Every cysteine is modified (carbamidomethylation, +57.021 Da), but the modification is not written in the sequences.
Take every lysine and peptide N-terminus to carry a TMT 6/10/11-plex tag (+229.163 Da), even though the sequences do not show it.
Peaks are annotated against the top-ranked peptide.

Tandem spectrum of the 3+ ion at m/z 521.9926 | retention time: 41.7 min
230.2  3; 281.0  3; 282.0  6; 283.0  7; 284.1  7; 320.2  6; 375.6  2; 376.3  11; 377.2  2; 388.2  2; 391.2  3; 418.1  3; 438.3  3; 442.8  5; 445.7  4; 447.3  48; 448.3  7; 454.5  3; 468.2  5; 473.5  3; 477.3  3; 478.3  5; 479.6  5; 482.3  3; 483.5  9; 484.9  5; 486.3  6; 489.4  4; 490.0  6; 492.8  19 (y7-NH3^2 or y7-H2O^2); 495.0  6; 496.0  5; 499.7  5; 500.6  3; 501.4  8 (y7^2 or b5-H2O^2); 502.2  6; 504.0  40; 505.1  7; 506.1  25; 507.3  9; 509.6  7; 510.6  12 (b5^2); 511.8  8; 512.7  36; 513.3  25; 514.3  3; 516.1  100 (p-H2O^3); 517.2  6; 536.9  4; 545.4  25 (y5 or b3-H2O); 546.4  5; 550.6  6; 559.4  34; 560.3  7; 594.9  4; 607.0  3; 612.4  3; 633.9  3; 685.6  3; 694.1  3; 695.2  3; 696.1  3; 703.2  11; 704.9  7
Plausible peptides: {"YVAKVVAEAR": "uncertain"}
Neutral mass: 1562.956 Da

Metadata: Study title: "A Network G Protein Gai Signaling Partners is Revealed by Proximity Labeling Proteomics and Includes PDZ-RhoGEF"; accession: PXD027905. The material is from Homo sapiens. Peptides were produced with trypsin as the protease. Acquisition details: instrument Orbitrap Fusion, fragmentation CID. The fragment scans are low resolution (about ±0.5 m/z).